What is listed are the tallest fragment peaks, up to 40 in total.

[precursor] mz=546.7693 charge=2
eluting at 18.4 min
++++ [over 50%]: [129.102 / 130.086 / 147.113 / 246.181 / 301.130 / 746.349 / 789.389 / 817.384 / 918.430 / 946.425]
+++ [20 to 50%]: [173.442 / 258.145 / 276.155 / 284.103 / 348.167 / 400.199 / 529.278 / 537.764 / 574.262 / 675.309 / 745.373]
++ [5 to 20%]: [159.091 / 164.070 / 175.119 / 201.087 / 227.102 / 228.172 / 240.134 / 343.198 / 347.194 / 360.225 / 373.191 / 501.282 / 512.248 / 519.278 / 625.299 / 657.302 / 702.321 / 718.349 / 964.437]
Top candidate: (fo)-YRPETAAEK [high, 85%]
Chemical formula: C47H73N13O17
Calculated monoisotopic mass: 1091.5247 Da
Explained intensity: 68%
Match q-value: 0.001
Precursor neutral mass: 1091.524 Da
Stretches of unproven order: Y1-R2, P3-E4
Labelled peaks:
m/z 129.102: y1-18
m/z 130.086: y1-17
m/z 147.113: y1
m/z 164.070: a1
m/z 201.087: internal AE
m/z 227.102: internal PE
m/z 258.145: y2-18
m/z 276.155: y2
m/z 347.194: y3
m/z 348.167: b2
m/z 373.191: y7^2+
m/z 519.278: y5
m/z 537.764: precursor-18^2+
m/z 574.262: b4
m/z 657.302: b5-18
m/z 675.309: b5
m/z 718.349: a6
m/z 745.373: y7
m/z 746.349: b6
m/z 789.389: a7
m/z 817.384: b7
m/z 918.430: a8
m/z 946.425: b8

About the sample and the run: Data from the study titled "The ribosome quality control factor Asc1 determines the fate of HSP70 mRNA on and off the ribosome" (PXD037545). The sample was obtained from Saccharomyces cerevisiae. Sample conditions: strain: BY4741; material: cell lysate; genotype: Asc1-3xFLAG tagged; treatment: heat shock 42°C; time: 1 h; medium: YPD; extract: anti-FLAG immunoprecipitation. Enzymatic digestion was performed using trypsin. Data were collected on Orbitrap Fusion.